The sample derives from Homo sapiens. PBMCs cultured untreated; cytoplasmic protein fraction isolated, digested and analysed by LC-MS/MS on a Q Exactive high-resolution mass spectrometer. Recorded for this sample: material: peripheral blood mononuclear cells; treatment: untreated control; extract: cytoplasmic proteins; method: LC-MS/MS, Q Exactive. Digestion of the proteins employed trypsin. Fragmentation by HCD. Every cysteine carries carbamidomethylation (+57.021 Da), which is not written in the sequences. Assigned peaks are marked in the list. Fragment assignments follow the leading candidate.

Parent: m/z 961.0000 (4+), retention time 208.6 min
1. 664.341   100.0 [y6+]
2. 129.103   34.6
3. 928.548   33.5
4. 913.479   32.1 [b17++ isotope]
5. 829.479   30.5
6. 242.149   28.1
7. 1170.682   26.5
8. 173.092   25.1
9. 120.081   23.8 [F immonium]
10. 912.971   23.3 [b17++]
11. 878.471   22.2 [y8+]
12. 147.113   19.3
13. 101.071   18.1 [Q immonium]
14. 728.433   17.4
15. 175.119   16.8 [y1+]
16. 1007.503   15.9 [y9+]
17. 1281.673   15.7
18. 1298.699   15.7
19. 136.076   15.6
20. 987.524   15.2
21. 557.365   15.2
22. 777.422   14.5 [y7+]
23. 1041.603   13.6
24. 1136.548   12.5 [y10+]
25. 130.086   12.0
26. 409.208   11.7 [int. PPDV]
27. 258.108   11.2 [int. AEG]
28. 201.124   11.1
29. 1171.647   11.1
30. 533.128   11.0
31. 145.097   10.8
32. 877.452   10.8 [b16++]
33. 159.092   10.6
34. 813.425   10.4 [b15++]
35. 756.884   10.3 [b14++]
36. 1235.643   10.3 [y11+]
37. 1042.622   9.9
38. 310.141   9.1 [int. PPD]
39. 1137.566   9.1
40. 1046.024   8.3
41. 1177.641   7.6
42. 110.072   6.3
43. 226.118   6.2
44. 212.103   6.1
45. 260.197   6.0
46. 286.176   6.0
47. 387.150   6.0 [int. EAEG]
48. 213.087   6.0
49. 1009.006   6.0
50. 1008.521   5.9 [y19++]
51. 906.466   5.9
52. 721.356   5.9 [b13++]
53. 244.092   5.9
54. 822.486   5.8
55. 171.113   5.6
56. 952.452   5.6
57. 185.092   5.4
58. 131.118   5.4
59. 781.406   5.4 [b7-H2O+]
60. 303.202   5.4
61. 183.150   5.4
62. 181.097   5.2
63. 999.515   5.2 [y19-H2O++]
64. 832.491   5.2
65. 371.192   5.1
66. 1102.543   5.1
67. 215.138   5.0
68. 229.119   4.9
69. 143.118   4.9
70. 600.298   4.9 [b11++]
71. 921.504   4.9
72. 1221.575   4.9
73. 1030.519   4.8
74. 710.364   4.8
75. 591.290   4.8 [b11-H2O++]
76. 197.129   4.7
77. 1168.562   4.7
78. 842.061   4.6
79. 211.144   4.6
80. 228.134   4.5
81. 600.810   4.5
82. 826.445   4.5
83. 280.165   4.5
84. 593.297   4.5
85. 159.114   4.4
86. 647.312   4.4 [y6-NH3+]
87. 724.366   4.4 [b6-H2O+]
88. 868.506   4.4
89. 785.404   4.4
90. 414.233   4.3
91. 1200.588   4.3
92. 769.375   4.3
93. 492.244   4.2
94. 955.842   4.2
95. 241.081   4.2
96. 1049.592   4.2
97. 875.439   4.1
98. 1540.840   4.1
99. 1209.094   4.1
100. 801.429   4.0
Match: KRQEAEGEATVIEALQAPPDVTTVAVEETIPSFTGR selected as M+1 - 0.90
Modified residues: none; Elemental formula: C166H271N45O59; Monoisotopic mass: 3838.9589 Da; Share of listed intensity explained: 38%; Source protein: Tumor necrosis factor receptor superfamily member 14 (TNFRSF14, Q92956); Organism: Homo sapiens